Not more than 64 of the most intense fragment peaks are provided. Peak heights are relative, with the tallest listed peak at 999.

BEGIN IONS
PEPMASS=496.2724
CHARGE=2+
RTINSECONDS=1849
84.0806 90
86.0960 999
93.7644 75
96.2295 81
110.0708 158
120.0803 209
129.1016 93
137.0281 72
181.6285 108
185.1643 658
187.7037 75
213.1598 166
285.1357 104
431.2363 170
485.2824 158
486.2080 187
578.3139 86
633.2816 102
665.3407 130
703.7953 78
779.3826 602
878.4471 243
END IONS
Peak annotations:
| m/z | ion |
|---|---|
| 431.24 | y3 +HFK |
| 578.31 | y4 +F |
| 665.34 | y5 +S |
| 779.38 | y6 +N |
| 878.45 | y7 +V |
| 213.16 | b2 +IV |
| 129.10 | y1-H2O |
| 185.16 | a2 |
| 285.14 | internal-FH |
| 486.21 | internal-NSFH |
| 84.08 | imm. K-NH3 |
| 86.10 | imm. L/I |
| 110.07 | imm. H |
| 120.08 | imm. F |
Match: IVNSFHFK (confidence 99%)
Formula: C48H70N12O11; Precursor mass error: +1.6 ppm; Share of listed intensity explained: 84%; Cleavages seen: 5 of 7; Residues whose order the peaks leave open: H6-K8

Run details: Source species: Arabidopsis thaliana. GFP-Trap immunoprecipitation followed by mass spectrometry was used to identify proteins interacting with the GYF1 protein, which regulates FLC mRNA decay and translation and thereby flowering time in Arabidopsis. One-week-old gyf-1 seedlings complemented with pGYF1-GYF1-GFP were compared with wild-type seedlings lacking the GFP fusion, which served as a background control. Experimental condition: material: seedlings; time: 1 week old; genotype: wild type; treatment: GFP-Trap pull-down; extract: GFP-Trap immunoprecipitate, on-bead digest. Digestion: trypsin. Recorded with HCD fragmentation (instrument: Orbitrap Eclipse).